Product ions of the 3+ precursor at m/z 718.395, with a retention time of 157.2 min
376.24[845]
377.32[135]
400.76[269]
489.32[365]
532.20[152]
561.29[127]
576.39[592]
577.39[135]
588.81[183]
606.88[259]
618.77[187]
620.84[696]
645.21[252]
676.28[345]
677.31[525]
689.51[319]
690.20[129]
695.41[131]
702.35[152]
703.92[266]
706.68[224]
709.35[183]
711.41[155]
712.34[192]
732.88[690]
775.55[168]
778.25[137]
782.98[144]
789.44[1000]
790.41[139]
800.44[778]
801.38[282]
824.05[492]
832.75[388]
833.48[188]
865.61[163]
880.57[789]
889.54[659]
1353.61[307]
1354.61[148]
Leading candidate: [+229.1629]-MLHYM[+15.9949]TVDDLLSLK[+229.1629] [65%]; else [+229.1629]-M[+15.9949]LHYMTVDDLLSLK[+229.1629] [30%]
From protein: Liprin-beta-1 (PPFIBP1, Q86W92) | Residues: 749-762 | Species: Homo sapiens | Measured neutral mass: 2152.163 Da
Interpreted peaks, taking the likeliest candidate:
y1 376.24
y2 489.32
y3 576.39
y4 689.51
y10++ 690.20
b7++ 561.29
b8++ 618.77
b9++ 676.28
b10++ 732.88
b11++ 789.44
b12++ 832.75
b13++ 889.54
b12-H2O++ 824.05
b13-H2O++ 880.57
precursor-H2O+++ 712.34
y1 isotope 377.32
y3 isotope 577.39

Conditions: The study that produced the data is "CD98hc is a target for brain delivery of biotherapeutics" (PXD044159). The material is from Homo sapiens. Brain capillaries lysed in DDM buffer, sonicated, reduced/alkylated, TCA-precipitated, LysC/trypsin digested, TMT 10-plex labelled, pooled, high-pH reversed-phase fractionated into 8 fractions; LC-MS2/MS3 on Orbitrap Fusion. The protein sample was treated with trypsin for digestion. Instrument: Orbitrap Fusion (fragmentation by CID). The fragment scans are low resolution (about ±0.5 m/z).